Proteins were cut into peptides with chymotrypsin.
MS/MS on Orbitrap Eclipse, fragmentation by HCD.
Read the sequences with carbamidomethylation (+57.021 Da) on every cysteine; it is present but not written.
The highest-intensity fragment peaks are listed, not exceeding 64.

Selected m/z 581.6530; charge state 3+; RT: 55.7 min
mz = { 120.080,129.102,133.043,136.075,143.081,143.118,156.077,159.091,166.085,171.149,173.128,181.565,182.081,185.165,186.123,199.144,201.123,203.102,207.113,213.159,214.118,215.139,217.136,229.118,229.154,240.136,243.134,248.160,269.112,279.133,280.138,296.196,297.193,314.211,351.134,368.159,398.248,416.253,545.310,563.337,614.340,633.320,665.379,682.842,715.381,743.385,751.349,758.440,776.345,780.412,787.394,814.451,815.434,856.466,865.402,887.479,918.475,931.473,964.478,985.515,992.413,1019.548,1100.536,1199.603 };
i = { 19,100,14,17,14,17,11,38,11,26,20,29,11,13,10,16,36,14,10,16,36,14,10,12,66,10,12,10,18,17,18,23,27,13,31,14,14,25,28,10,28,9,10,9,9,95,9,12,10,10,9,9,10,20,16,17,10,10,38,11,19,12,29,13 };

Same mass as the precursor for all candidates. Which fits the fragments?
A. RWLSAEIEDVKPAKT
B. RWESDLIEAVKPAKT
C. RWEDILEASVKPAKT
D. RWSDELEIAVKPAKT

Choice A (RWLSAEIEDVKPAKT).

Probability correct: 99%
Peak identities: imm W at 159.091, y(2) at 248.160, internal KPA at 297.193, y(4) at 416.253, b(5) at 614.340, b(6) at 743.385, y(7) at 758.440, b(7) at 856.466, y(8) at 887.479, b(8) at 985.515, b(9) at 1100.536, b(10) at 1199.603